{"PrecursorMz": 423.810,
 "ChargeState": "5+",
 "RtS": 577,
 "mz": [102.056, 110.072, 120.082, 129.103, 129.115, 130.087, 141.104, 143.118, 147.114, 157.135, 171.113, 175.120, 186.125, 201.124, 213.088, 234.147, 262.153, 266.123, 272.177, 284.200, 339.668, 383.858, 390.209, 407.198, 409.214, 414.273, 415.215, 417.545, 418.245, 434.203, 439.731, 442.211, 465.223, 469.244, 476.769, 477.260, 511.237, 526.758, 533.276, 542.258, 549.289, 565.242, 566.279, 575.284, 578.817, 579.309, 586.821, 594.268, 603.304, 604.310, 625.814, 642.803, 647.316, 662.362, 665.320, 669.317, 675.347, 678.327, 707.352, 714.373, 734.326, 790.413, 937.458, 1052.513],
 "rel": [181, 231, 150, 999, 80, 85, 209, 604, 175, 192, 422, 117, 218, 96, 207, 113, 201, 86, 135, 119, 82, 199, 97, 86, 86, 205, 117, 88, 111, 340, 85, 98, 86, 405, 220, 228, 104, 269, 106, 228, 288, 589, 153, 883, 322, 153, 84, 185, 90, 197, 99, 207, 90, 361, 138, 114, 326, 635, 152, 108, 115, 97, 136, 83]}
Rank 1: LGGHVNEASTPDFKEDDRK
Confidence: near certain
Chemical formula: C89H139N27O33
Monoisotopic mass: 2114.0029 Da
Bond coverage: 11 of 18
Source protein: NADH oxidase (DEACI_0915, A0A8S0VW01)
Observed mass: 2114.014 Da
Residues the ladder does not order: L1-G2, G3-E7, K14-E15, D17-R18
Peaks accounted for: 147.114 = y1, 418.245 = y3, 533.276 = y4, 790.413 = y6, 469.244 = y7^2, 1052.513 = y8, 526.758 = y8^2, 575.284 = y9^2, 383.858 = y9^3, 625.814 = y10^2, 417.545 = y10^3, 669.317 = y11^2, 171.113 = b2, 707.352 = b7, 129.103 = y1-H2O, 130.087 = y1-NH3, 566.279 = y9-H2O^2, 143.118 = a2, 102.056 = imm E, 110.072 = imm H, 120.082 = imm F, 129.115 = imm R
Likely co-fragmented peptide: AVIMGDSR/2 at m/z 424.72, with 175.120 = y1, 262.153 = y2, 284.200 = b3, 434.203 = y4, 565.242 = y5, 678.327 = y6

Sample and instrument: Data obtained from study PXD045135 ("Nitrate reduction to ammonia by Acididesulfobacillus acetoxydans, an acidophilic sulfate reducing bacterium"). Sample: Acididesulfobacillus acetoxydans. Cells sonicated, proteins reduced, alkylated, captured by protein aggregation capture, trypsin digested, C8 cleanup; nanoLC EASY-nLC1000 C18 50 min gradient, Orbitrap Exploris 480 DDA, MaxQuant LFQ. Sample details: strain: DSM 29876; material: cells; medium: anoxic basal medium with glycerol and yeast extract; time: mid-exponential phase; treatment: nitrate as electron acceptor (20 mM nitrate). Enzyme: trypsin. Setup: Orbitrap Exploris 480, HCD.